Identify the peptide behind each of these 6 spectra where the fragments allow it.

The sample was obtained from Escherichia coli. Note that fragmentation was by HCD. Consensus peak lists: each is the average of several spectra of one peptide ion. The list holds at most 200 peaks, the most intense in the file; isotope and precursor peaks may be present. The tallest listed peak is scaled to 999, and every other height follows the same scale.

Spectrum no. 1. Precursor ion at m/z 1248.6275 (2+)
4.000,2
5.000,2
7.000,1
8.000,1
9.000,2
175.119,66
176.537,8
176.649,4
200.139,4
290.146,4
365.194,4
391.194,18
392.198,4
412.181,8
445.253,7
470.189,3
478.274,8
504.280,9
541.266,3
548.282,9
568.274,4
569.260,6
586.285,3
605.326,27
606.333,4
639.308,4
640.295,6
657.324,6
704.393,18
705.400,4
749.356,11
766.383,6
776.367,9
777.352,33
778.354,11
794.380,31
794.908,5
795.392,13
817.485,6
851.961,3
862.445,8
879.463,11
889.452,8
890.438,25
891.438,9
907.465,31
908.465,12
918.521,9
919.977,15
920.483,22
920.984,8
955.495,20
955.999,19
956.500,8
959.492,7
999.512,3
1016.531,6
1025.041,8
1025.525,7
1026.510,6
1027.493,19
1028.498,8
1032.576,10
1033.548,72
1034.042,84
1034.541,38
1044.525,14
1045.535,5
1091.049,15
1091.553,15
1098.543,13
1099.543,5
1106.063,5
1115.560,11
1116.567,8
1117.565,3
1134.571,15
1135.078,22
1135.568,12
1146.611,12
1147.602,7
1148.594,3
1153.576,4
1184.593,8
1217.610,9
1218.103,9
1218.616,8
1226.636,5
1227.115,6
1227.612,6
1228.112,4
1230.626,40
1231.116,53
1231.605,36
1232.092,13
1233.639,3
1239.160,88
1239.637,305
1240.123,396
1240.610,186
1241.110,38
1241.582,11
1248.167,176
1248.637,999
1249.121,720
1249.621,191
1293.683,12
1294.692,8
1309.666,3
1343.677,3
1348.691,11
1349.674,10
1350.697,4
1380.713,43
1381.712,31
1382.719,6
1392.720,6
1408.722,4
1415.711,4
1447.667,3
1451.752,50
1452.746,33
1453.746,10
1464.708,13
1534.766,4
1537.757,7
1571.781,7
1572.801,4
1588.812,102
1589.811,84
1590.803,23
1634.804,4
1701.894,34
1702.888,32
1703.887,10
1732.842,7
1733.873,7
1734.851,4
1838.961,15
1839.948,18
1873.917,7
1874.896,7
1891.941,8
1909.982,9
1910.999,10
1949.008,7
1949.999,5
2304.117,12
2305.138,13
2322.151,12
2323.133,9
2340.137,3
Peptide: Q(+0.98)VSDGVAHIHASFNNTIVTITDR (confidence 0.85); else QVSDGVAHIHASFNN(+0.98)TIVTITDR (confidence 0.05); else QVSDGVAHIHASFN(+0.98)NTIVTITDR (confidence 0.05)
The doubt is over which residue is modified.
Order taken from the database: Q1-V2, G5-V6
Annotated peaks, assuming the first: 175.119 y1, 290.146 y2, 391.194 y3, 504.280 y4, 605.326 y5, 704.393 y6, 817.485 y7, 918.521 y8, 1032.576 y9, 1146.611 y10, 1293.683 y11, 1380.713 y12, 1451.752 y13, 1588.812 y14, 794.908 y14 2+, 1701.894 y15, 1838.961 y16, 919.977 y16 2+, 1909.982 y17, 955.495 y17 2+, 1033.548 y19 2+, 1091.049 y20 2+, 1134.571 y21 2+, 1464.708 b14, 1891.941 b18, 2322.151 b22, 1571.781 y14-NH3, 1025.041 y19-NH3 2+, 470.189 b5-H2O, 569.260 b6-H2O, 640.295 b7-H2O, 777.352 b8-H2O, 890.438 b9-H2O, 1027.493 b10-H2O, 1098.543 b11-H2O, 1447.667 b14-NH3, 1873.917 b18-H2O, 1874.896 b18-NH3, 1044.525 b20-H2O 2+, 2304.117 b22-H2O, 1239.637 p-H2O 2+, 1240.123 p-NH3 2+, 1248.637 p 2+, 365.194 int. GVAH, 392.198 y3 isotope, 606.333 y5 isotope, 705.400 y6 isotope, 778.354 b8-H2O isotope, 891.438 b9-H2O isotope, 920.483 y16 2+ isotope, 920.984 y16 2+ 2nd isotope, 955.999 y17 2+ isotope, 956.500 y17 2+ 2nd isotope, 1028.498 b10-H2O isotope, 1034.042 y19 2+ isotope, 1034.541 y19 2+ 2nd isotope, 1091.553 y20 2+ isotope, 1099.543 b11-H2O isotope, 1135.078 y21 2+ isotope, 1135.568 y21 2+ 2nd isotope, 1147.602 y10 isotope, 1148.594 y10 2nd isotope, 1240.610 p-NH3 2+ isotope, 1241.110 p-NH3 2+ 2nd isotope, 1249.121 p 2+ isotope, 1249.621 p 2+ 2nd isotope, 1294.692 y11 isotope, 1381.712 y12 isotope, 1382.719 y12 2nd isotope, 1452.746 y13 isotope, 1453.746 y13 2nd isotope, 1572.801 y14-NH3 isotope, 1589.811 y14 isotope, 1590.803 y14 2nd isotope, 1702.888 y15 isotope, 1703.887 y15 2nd isotope, 1839.948 y16 isotope, 1910.999 y17 isotope, 2305.138 b22-H2O isotope, 2323.133 b22 isotope

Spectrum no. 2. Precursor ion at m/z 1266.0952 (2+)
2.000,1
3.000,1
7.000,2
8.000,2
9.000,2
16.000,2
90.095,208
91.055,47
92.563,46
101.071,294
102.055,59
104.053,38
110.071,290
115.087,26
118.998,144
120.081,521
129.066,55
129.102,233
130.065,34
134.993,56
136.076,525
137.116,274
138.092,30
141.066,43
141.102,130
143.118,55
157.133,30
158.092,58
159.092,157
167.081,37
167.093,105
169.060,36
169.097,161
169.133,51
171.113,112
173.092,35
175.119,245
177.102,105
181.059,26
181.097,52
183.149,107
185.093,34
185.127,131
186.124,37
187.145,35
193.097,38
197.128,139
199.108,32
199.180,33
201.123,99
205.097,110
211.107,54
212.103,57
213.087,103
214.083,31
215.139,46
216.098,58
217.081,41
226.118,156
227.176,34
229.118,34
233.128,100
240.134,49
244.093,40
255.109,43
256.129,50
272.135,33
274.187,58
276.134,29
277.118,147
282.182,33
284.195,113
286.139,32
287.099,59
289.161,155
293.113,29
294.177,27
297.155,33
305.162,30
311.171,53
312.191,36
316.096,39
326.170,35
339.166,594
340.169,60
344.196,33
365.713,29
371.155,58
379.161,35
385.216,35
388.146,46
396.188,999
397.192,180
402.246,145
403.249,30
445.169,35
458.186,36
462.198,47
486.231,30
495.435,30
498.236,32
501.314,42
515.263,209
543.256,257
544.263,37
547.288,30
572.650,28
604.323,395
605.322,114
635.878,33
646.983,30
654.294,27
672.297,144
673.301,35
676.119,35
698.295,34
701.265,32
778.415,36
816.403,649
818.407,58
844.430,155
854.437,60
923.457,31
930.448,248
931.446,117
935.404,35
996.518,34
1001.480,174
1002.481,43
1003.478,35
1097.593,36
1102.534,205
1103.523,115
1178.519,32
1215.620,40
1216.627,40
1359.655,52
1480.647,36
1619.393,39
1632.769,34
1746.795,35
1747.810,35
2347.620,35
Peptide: Q(-17.03)VQGFEINGN(+0.98)TGSLTANPDCVINR (confidence 0.55); else Q(-17.03)VQGFEIN(+0.98)GNTGSLTANPDCVINR (confidence 0.40)
The doubt is over which residue is modified.
Annotated peaks, assuming the first: 175.119 y1, 289.161 y2, 402.246 y3, 501.314 y4, 604.323 y5, 816.403 y7, 930.448 y8, 1001.480 y9, 1102.534 y10, 1215.620 y11, 1632.769 y16, 1746.795 y17, 211.107 b2, 339.166 b3, 396.188 b4, 543.256 b5, 672.297 b6, 158.092 y1-NH3, 272.135 y2-NH3, 385.216 y3-NH3, 193.097 b2-H2O, 379.161 b4-NH3, 654.294 b6-H2O, 311.171 a3, 515.263 a5, 173.092 int. TA, 177.102 int. GF-CO, 185.093 int. PD-CO, 187.145 int. LT-CO, 197.128 int. LT-H2O, 201.123 int. SL, 205.097 int. GF, 212.103 int. NP, 213.087 int. PD, 215.139 int. LT, 217.081 int. N(+0.98)T, 277.118 int. FE, 287.099 int. NGN(+0.98), 316.096 int. PDC, 388.146 int. NGN(+0.98)T, 462.198 int. QGFE, 101.071 immonium Q, 102.055 immonium E, 120.081 immonium F, 340.169 b3 isotope, 397.192 b4 isotope, 403.249 y3 isotope, 544.263 b5 isotope, 605.322 y5 isotope, 673.301 b6 isotope, 931.446 y8 isotope, 1002.481 y9 isotope, 1003.478 y9 2nd isotope, 1103.523 y10 isotope, 1216.627 y11 isotope, 1747.810 y17 isotope

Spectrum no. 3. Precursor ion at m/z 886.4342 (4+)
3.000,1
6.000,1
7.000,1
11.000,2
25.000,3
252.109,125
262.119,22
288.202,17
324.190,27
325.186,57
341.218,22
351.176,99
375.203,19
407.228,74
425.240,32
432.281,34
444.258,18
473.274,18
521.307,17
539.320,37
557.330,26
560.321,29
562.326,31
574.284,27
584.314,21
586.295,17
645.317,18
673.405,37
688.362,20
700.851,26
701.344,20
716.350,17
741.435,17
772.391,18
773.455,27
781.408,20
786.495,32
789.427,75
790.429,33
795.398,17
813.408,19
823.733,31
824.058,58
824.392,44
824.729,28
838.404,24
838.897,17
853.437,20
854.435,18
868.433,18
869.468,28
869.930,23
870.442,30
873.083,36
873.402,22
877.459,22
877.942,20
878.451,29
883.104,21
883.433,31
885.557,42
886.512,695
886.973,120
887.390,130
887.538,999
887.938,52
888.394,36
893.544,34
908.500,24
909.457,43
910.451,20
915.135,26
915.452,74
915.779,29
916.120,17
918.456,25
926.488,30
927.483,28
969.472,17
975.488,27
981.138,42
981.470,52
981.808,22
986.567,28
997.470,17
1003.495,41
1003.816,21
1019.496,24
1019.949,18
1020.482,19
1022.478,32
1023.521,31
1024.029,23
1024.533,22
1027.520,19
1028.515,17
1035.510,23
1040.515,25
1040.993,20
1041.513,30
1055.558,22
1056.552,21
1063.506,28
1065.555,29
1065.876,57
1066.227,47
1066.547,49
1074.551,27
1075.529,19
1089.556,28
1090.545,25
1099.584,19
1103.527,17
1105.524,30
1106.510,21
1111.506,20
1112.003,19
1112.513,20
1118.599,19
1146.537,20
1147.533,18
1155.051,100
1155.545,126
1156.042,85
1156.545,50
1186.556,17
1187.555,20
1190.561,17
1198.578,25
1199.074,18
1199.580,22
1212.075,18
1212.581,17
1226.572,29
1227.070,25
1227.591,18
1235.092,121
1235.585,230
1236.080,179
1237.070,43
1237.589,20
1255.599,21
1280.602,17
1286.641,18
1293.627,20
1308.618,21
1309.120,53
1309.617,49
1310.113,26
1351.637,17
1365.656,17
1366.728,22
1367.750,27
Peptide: QVIFNPNLFPYEN(+0.98)MEGKIDRPEEYADIATK (confidence 0.90)
Order taken from the database: Q1-I3, F4-N5, P6-N7, P10-Y11, N13-E15, G16-E22, Y24-D26, A28-K30
Annotated peaks: 432.281 y4, 781.408 y7, 853.437 y15 2+, 1040.993 y18 2+, 1105.524 y19 2+, 1235.585 y21 2+, 824.058 y21 3+, 1309.120 y22 2+, 873.083 y22 3+, 1365.656 y23 2+, 981.138 y25 3+, 341.218 b3, 813.408 b7, 926.488 b8, 878.451 b22 3+, 1075.529 b27 3+, 1022.478 y9-NH3, 1226.572 y21-H2O 2+, 324.190 b3-NH3, 584.314 b5-H2O, 795.398 b7-H2O, 908.500 b8-H2O, 909.457 b8-NH3, 1055.558 b9-H2O, 1003.495 b17-NH3 2+, 1308.618 b22-NH3 2+, 325.186 int. PNL, 375.203 int. IFN, 824.392 y21 3+ isotope, 824.729 y21 3+ 2nd isotope, 910.451 b8-NH3 isotope, 927.483 b8 isotope, 981.470 y25 3+ isotope, 981.808 y25 3+ 2nd isotope, 1056.552 b9-H2O isotope, 1227.070 y21-H2O 2+ isotope, 1227.591 y21-H2O 2+ 2nd isotope, 1236.080 y21 2+ isotope, 1309.617 y22 2+ isotope, 1310.113 y22 2+ 2nd isotope

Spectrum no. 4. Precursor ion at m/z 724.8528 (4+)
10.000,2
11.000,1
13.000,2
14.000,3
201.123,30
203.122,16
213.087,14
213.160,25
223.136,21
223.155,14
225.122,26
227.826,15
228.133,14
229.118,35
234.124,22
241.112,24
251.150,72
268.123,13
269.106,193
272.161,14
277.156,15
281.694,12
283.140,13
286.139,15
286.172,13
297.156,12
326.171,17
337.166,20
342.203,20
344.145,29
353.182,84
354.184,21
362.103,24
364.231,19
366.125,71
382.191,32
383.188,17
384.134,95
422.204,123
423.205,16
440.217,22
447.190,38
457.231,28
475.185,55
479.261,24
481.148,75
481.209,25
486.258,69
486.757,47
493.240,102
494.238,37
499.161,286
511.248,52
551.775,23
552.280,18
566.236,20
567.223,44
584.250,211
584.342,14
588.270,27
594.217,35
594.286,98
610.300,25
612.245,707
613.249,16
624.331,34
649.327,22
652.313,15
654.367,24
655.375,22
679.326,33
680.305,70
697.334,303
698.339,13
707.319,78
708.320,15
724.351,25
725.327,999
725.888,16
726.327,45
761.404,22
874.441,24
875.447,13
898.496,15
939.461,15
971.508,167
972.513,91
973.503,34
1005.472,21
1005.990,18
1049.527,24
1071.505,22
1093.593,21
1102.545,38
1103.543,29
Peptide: Q(-17.03)LQSALVETAQNN(+0.98)QDAVMPGYTHLQR (confidence 0.45); else Q(-17.03)LQSALVETAQN(+0.98)NQDAVMPGYTHLQR (confidence 0.45)
The doubt is over which residue is modified.
Annotated peaks, assuming the first: 277.156 y4 2+, 654.367 y5, 874.441 y7, 971.508 y8, 486.258 y8 2+, 1102.545 y9, 551.775 y9 2+, 225.122 b2, 353.182 b3, 440.217 b4, 511.248 b5, 624.331 b6, 422.204 b4-H2O, 493.240 b5-H2O, 354.184 b3 isotope, 423.205 b4-H2O isotope, 486.757 y8 2+ isotope, 494.238 b5-H2O isotope, 552.280 y9 2+ isotope, 875.447 y7 isotope, 972.513 y8 isotope, 973.503 y8 2nd isotope, 1103.543 y9 isotope

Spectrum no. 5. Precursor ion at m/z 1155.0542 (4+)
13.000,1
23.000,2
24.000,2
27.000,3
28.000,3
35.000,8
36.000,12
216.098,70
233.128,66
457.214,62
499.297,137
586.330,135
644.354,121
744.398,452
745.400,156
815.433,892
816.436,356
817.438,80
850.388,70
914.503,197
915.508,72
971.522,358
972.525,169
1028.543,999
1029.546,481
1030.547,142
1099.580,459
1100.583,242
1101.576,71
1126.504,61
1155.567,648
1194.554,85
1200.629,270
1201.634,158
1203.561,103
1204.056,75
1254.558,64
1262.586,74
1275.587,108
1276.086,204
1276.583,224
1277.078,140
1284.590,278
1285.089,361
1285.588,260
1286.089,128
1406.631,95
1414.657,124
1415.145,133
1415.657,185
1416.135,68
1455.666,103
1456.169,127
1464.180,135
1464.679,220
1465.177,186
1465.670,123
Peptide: QRGDFVM(+15.99)FEGAQGTLLDIDHGTYPYVTSSNTTAGGVATGSGLGPR (confidence 0.90)
Order taken from the database: Q1-D4, F5-M7, F8-E9, G10-A11, Q12-Y23, P24-Y25, T27-T31, T38-G39, G41-R45
Annotated peaks: 499.297 y5, 586.330 y6, 744.398 y8, 815.433 y9, 914.503 y10, 971.522 y11, 1028.543 y12, 1099.580 y13, 1200.629 y14, 457.214 b4, 850.388 b7, 1126.504 b9, 1254.558 b11, 1284.590 b23 2+, 1414.657 b25 2+, 1464.180 b26 2+, 1194.554 b22-NH3 2+, 1275.587 b23-H2O 2+, 1276.086 b23-NH3 2+, 1455.666 b26-NH3 2+, 216.098 int. NT, 745.400 y8 isotope, 816.436 y9 isotope, 817.438 y9 2nd isotope, 915.508 y10 isotope, 972.525 y11 isotope, 1029.546 y12 isotope, 1030.547 y12 2nd isotope, 1100.583 y13 isotope, 1101.576 y13 2nd isotope, 1201.634 y14 isotope, 1276.583 b23-NH3 2+ isotope, 1277.078 b23-NH3 2+ 2nd isotope, 1285.089 b23 2+ isotope, 1285.588 b23 2+ 2nd isotope, 1286.089 b23 2+ 3rd isotope, 1415.145 b25 2+ isotope, 1415.657 b25 2+ 2nd isotope, 1416.135 b25 2+ 3rd isotope, 1456.169 b26-NH3 2+ isotope, 1464.679 b26 2+ isotope, 1465.177 b26 2+ 2nd isotope, 1465.670 b26 2+ 3rd isotope

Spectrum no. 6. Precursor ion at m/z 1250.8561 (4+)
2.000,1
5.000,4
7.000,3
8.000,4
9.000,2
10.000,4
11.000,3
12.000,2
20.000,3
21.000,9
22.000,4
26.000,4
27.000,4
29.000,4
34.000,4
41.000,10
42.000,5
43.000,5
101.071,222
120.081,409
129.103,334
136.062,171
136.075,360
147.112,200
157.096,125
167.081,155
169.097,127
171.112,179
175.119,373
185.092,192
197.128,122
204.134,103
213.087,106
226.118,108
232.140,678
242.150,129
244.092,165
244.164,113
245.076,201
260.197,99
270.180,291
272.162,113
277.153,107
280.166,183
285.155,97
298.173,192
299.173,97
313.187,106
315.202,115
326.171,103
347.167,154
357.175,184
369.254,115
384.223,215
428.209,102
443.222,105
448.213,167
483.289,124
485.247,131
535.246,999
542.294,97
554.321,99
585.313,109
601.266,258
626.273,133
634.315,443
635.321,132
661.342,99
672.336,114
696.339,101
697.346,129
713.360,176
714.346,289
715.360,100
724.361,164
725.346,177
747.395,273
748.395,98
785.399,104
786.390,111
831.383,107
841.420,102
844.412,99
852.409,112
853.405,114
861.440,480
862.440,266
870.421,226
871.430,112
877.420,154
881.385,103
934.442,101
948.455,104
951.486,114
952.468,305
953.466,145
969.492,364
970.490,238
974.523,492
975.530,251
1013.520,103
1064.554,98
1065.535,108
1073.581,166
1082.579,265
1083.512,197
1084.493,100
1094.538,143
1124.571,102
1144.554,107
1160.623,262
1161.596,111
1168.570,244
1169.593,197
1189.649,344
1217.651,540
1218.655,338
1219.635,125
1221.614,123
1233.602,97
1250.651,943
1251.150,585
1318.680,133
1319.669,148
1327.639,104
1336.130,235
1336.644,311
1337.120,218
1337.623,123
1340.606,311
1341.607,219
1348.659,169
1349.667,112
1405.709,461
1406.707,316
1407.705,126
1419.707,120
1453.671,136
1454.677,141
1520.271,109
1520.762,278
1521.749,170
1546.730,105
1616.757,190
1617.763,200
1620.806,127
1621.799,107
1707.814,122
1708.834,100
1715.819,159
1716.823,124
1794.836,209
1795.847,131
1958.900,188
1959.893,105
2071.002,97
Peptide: Q(-17.03)DLATGGVQVLSSTFLDETPSLAPN(+0.98)GTM(+15.99)VIYSSSQGMGSVLNLVSTDGR (confidence 0.90)
Order taken from the database: Q1-G7, S12-D17, E18-V29, I30-Y31, S34-Q35, G36-M37
Annotated peaks: 175.119 y1, 232.140 y2, 347.167 y3, 448.213 y4, 535.246 y5, 634.315 y6, 747.395 y7, 861.440 y8, 974.523 y9, 1073.581 y10, 1160.623 y11, 1217.651 y12, 1405.709 y14, 1620.806 y16, 1707.814 y17, 1794.836 y18, 2071.002 y20, 626.273 b7, 725.346 b8, 853.405 b9, 952.468 b10, 1065.535 b11, 1715.819 b17, 844.412 y8-NH3, 934.442 b10-H2O, 1221.614 b13-H2O, 697.346 a8, 129.103 int. GV-CO, 157.096 int. GV, 167.081 int. PS-H2O, 169.097 int. AP, 185.092 int. PS, 213.087 int. PN(+0.98), 245.076 int. DE, 272.162 int. SLA, 277.153 int. IY, 280.166 int. PSL-H2O, 285.155 int. GVQ, 298.173 int. PSL, 384.223 int. GVQV, 101.071 immonium Q, 120.081 immonium F, 136.075 immonium Y, 635.321 y6 isotope, 748.395 y7 isotope, 862.440 y8 isotope, 953.466 b10 isotope, 975.530 y9 isotope, 1218.655 y12 isotope, 1406.707 y14 isotope, 1407.705 y14 2nd isotope, 1621.799 y16 isotope, 1708.834 y17 isotope, 1716.823 b17 isotope, 1795.847 y18 isotope